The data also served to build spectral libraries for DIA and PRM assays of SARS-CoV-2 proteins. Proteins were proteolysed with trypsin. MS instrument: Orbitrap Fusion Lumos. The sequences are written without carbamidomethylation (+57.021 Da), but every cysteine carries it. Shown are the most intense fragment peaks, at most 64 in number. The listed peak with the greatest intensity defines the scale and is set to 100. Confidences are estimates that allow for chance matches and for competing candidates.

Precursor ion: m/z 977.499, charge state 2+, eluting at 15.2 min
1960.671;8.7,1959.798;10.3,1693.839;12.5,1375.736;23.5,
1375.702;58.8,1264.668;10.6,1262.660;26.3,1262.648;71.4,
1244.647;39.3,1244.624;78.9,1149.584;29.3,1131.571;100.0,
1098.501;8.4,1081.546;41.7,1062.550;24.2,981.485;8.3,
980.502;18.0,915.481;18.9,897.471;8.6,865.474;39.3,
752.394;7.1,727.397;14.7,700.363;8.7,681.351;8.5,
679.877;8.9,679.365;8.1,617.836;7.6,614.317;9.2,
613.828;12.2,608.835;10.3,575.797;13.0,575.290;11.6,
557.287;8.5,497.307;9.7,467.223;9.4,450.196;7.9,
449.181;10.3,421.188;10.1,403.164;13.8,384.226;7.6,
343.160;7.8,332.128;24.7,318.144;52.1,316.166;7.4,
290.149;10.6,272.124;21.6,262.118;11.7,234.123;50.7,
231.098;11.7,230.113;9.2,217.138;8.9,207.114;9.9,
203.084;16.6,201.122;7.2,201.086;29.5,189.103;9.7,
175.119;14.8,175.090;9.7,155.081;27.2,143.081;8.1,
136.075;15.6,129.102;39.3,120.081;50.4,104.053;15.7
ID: KPASITETSFSLLMAEAAS (very likely, 90%)
Modifications: none
Monoisotopic mass: 1952.9765 Da
Intensity explained: 38%
Bonds covered: 8 of 18
Order not shown by the fragments: K1-S4, T6-E7, T8-S9, M14-S19
Peak labels: 104.053 -> immonium M, 120.081 -> immonium F, 230.113 -> y(3)-H2O, 272.124 -> internal-AEA, 316.166 -> internal-LMA, 332.128 -> internal-MAE, 343.160 -> internal-AEAA, 384.226 -> b(4), 403.164 -> internal-MAEA, 497.307 -> b(5), 575.290 -> b(11)++, 575.797 -> b(11)++ isotope, 679.365 -> b(13)-H2O++, 679.877 -> b(13)-NH3++, 727.397 -> b(7), 897.471 -> b(9)-H2O, 915.481 -> b(9), 1062.550 -> b(10), 1131.571 -> b(11)-H2O, 1149.584 -> b(11), 1244.647 -> b(12)-H2O, 1262.660 -> b(12), 1375.736 -> b(13)